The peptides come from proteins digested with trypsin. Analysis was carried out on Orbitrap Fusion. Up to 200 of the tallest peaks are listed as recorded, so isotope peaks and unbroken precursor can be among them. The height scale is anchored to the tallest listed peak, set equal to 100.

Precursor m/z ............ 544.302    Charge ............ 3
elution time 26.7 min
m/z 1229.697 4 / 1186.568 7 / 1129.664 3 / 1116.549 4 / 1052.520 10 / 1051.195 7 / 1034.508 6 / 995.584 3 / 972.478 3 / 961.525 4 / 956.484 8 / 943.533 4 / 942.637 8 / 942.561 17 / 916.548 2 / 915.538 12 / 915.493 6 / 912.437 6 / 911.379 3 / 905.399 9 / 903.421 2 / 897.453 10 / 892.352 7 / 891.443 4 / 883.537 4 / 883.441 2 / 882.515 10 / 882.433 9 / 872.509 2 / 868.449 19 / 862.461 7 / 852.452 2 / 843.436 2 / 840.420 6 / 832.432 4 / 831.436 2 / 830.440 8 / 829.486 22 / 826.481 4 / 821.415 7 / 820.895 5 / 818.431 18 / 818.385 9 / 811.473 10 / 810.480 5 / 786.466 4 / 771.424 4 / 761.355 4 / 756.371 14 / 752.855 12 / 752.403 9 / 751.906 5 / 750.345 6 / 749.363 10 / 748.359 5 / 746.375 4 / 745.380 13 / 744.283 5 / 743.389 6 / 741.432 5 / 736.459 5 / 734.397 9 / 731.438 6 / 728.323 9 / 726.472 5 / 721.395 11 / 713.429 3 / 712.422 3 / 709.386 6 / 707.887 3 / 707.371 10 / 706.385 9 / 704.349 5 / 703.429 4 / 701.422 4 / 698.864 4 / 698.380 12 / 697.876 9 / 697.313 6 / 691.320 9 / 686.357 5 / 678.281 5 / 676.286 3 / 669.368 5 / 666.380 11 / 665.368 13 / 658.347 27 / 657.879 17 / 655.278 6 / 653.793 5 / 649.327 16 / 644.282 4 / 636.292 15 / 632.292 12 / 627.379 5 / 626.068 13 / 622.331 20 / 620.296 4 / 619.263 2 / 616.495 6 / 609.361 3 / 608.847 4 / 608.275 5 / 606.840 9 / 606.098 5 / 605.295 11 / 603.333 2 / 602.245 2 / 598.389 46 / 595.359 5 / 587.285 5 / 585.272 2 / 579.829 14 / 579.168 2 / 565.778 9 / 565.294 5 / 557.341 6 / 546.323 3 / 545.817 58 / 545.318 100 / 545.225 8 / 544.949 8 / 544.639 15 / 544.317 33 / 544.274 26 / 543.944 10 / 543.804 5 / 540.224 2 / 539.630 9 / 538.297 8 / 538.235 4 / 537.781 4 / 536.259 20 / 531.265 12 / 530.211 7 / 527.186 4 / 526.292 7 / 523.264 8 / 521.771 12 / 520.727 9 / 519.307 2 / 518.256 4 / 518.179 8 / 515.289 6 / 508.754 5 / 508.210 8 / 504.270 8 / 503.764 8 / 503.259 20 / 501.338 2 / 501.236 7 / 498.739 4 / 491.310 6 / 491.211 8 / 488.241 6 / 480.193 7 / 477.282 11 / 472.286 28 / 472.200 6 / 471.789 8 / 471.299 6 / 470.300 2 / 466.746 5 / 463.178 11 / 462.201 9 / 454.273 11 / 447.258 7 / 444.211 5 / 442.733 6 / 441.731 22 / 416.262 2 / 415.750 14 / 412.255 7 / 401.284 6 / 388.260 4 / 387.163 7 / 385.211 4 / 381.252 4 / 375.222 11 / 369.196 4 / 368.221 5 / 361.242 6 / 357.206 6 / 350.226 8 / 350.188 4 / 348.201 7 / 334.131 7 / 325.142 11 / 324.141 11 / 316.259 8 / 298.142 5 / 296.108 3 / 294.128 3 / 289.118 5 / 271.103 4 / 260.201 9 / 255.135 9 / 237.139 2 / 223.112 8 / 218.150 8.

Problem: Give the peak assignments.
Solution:
- y2 +AK, 218.150
- y4 +AV, 388.260
- y5 +I, 501.338
- y6 +P, 598.389
- y7++ +H, 368.221
- y8 +F, 882.515
- y9 +I, 995.584
- y10++ +Y, 579.829
- y11 +A, 1229.697
- y14++ +SGE, 751.906
- b6, 636.292
- b7 +I, 749.363
- b10++ +FHP, 565.778
- b11++ +I, 622.331
- b13++ +AV, 707.371
- y11-NH3++, 606.840
- y14-NH3++, 743.389
- b6-NH3, 619.263
- b12-NH3++, 649.327
- b13-H2O++, 698.380
- b13-NH3++, 698.864
- b14-NH3++, 734.397
- precursor-H2O+++, 538.297
- y14++ isotope, 752.403

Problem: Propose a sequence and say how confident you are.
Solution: KSGEAYIFHPIAVAK (prob. 0.90)

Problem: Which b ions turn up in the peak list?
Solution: b6, b7, b10, b11 and b13.

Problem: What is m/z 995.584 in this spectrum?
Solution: At m/z 995.584: y9, corresponding to the last 9 residues (IFHPIAVAK), charge 1+.

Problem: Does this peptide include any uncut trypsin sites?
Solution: 1 missed, following K1.

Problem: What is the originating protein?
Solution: GTP pyrophosphokinase (relA, A0A2N9PDL7, Flavobacterium columnare), residues 53 to 67 (other genes whose proteins hold it: 5).